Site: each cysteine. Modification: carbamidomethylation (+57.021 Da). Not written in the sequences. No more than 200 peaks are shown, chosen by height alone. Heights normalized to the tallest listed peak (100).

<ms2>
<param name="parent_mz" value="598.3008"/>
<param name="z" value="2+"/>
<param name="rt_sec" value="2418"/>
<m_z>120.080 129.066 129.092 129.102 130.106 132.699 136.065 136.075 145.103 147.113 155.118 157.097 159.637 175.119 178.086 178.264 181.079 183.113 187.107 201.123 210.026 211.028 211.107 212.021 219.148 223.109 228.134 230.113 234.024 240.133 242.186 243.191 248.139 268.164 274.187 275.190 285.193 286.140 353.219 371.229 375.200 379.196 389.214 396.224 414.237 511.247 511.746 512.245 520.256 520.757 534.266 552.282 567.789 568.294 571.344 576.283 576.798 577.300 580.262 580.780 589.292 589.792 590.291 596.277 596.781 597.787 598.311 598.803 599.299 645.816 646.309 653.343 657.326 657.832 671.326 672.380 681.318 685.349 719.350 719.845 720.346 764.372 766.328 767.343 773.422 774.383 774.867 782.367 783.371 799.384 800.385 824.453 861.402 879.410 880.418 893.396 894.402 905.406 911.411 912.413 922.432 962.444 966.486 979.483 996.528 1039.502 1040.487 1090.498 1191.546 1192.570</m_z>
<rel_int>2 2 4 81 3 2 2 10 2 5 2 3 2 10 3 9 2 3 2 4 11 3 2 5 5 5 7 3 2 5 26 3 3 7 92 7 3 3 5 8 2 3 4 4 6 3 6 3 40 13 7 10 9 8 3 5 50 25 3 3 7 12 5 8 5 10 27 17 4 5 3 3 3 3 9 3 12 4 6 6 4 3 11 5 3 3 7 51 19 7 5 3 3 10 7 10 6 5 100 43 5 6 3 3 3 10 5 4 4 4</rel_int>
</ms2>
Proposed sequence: [Carbamyl]-LKETEYDVR
Confidence: 85%
Formula: C51H82N14O19; Calculated monoisotopic mass: 1194.5881 Da; Precursor mass error: -0.9 ppm; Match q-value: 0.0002; Protein's organism: Mus musculus
Peaks accounted for: 129.102 is a1; 130.106 is a1 isotope; 136.075 is immonium Y; 157.097 is b1; 175.119 is y1; 268.164 is b2-17; 274.187 is y2; 275.190 is y2 isotope; 285.193 is b2; 389.214 is y3; 396.224 is b3-18; 414.237 is b3; 511.247 is b8(2+); 511.746 is y8-17(2+); 512.245 is y8-17(2+) isotope; 520.256 is y8(2+); 520.757 is y8(2+) isotope; 534.266 is y4-18; 552.282 is y4; 589.292 is p-18(2+); 589.792 is p-17(2+); 590.291 is p-17(2+) isotope; 681.318 is y5; 782.367 is y6; 783.371 is y6 isotope; 893.396 is y7-18; 894.402 is y7-18 isotope; 911.411 is y7; 912.413 is y7 isotope; 1039.502 is y8

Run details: The specimen is from Mus musculus. Sample conditions: material: liver; time: adult; extract: 80S ribosome (monosome) proteins. Protein digestion was performed with trypsin. Instrument used: Orbitrap Fusion Lumos. Fragmentation used: HCD.